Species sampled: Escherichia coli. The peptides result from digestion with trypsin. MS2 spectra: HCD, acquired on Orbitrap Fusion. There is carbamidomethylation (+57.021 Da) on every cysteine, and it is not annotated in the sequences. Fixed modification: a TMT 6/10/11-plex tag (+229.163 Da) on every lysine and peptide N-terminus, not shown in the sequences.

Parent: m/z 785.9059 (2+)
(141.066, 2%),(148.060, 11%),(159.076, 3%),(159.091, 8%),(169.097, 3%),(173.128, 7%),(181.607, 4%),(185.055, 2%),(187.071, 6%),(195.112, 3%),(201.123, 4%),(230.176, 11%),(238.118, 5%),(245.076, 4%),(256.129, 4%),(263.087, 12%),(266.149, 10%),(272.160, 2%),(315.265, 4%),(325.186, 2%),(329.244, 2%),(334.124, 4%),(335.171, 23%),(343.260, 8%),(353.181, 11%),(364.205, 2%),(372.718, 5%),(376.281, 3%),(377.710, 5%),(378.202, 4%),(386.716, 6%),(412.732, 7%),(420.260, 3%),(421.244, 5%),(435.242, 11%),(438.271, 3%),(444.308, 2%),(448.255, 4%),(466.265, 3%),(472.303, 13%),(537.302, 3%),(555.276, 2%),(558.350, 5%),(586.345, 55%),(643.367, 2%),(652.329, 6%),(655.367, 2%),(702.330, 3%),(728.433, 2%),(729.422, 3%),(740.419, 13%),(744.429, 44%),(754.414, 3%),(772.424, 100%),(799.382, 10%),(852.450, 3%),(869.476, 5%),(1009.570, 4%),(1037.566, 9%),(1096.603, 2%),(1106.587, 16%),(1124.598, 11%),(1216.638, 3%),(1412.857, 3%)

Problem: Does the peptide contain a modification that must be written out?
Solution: The answer is no.

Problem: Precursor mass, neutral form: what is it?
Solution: The calculation (m/z − 1.00728) × 2 returns 1569.797 Da.

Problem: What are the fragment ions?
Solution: {"y(1) +E": 148.06, "y(2) +D": 263.09, "y(3) +A": 334.12, "y(7)": 702.33, "y(8) +P": 799.38, "b(1) +L": 343.26, "b(2) +E": 472.30, "b(3) +N": 586.35, "b(4) +W": 772.42, "b(5) +P": 869.48, "b(7) +PA": 1037.57, "b(8) +S": 1124.60, "y(2)-H2O": 245.08, "b(4)-H2O": 754.41, "b(5)-NH3": 852.45, "b(8)-H2O": 1106.59, "a(1)": 315.27, "a(2)": 444.31, "a(3)": 558.35, "a(4)": 744.43, "a(7)": 1009.57, "a(8)": 1096.60, "int. AS-H2O": 141.07, "int. AS": 159.08, "int. PA": 169.10, "int. SI-CO": 173.13, "int. AD": 187.07, "int. PP": 195.11, "int. SI": 201.12, "int. PAS-H2O": 238.12, "int. PAS": 256.13, "int. PPA": 266.15, "int. ASI": 272.16, "int. PPAS": 353.18, "int. PPASI": 466.27, "int. PPASIA": 537.30, "int. PASIAD": 555.28, "imm W": 159.09}

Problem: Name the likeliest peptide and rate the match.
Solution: {"LENWPPASIADE": "high, 99%"}

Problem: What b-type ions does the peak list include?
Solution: b1, b2, b3, b4, b5, b7 and b8.

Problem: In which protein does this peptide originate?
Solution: DNA-directed RNA polymerase subunit alpha (rpoA, P0A7Z6), residues 318 to 329.

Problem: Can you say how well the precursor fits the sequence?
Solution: Compared with the calculated m/z (785.9012), the error amounts to +6.0 ppm.